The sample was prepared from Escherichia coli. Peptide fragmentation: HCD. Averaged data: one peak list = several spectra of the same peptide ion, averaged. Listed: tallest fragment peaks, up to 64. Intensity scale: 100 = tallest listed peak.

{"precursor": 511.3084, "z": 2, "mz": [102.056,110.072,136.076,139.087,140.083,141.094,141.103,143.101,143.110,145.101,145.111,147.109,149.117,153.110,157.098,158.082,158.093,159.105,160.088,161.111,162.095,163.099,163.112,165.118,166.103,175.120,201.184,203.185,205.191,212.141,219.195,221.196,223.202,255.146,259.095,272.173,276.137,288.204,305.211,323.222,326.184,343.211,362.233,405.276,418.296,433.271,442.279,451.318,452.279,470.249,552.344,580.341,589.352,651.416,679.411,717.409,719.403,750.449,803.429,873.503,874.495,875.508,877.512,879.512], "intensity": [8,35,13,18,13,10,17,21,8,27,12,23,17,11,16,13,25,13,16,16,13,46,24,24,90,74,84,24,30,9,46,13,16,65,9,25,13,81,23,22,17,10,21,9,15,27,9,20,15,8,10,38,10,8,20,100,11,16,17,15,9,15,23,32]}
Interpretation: (itraq8)-GAFVAPR (0.99)
Chemical formula: C40[13C]7H76N13[15N]O11
Backbone bonds with an ion: 6 of 6
Source protein: Galactonate operon transcriptional repressor (dgoR, P31460)
Order not shown by the fragments: none
Fragment matches: y1-NH3 (158.093), y1 (175.120), y2-NH3 (255.146), y2 (272.173), intact tag (305.211), y3-NH3 (326.184), y3 (343.211), b1 (362.233), a2 (405.276), b2 (433.271), y4 (442.279), a3 (552.344), b3 (580.341), y5 (589.352), a4 (651.416), b4 (679.411), b5 (750.449)